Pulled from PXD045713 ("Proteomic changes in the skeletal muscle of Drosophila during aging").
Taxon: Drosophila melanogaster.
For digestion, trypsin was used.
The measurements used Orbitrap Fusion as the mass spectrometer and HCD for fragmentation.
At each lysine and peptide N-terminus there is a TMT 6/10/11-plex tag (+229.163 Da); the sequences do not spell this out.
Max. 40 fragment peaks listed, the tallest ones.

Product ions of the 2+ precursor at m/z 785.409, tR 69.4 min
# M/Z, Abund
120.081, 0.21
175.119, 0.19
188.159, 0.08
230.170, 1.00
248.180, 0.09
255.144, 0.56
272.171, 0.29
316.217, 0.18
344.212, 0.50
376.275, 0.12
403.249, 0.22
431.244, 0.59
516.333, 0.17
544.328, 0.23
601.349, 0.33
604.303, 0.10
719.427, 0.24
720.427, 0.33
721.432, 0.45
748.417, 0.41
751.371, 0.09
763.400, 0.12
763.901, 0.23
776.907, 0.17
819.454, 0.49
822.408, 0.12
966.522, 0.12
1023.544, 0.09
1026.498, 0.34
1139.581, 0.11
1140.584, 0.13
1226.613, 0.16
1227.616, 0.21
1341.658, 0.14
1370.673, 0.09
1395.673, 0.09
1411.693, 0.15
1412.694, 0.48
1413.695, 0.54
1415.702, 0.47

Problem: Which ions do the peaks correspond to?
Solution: 230.170 [cleaved tag], 431.244 [b2], 255.144 [y2-NH3], 344.212 [b1], 819.454 [b6], 748.417 [b5], 1026.498 [y10], 601.349 [b4], 720.427 [a5], 272.171 [y2], 544.328 [b3], 403.249 [a2], 120.081 [imm F], 1227.616 [y12 M+1], 175.119 [y1], 316.217 [a1], 776.907 [precursor-NH3^2], 516.333 [a3], 1226.613 [y12], 1140.584 [y11 M+1], 966.522 [b7], 822.408 [y8], 1139.581 [y11], 604.303 [y6], 751.371 [y7], 1023.544 [b8]

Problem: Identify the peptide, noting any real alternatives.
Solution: NSIGFAFGSSTPR
Confidence: good

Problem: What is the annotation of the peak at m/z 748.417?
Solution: The ion observed at m/z 748.417 is b5. It represents the first 5 residues (NSIGF), charge 1+.

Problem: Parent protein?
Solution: Ensconsin, isoform F (ens, A8JNK1), residues 170 to 182; number of other genes with the same peptide: 1.

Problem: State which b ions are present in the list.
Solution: b1, b2, b3, b4, b5, b6, b7 and b8.

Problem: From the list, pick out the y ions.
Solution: y1, y2, y6, y7, y8, y10, y11 and y12.